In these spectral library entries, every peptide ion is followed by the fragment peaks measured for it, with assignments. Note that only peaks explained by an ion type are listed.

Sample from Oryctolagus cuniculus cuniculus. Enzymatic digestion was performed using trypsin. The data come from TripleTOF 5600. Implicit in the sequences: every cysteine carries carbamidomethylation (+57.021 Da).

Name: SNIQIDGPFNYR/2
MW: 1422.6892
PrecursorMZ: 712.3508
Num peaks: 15
120.081 13 F immonium
136.074 13 Y immonium
175.118 9 y1
202.081 40 b2
242.148 15 internal-IQ
298.140 12 b3-NH3
315.167 18 b3
426.186 10 y7-NH3 2+
696.342 13 y5
736.333 12 y6-NH3
753.368 100 y6
868.391 44 y7
981.482 43 y8
1092.519 15 y9-NH3
1109.532 29 y9
P(correct): 99%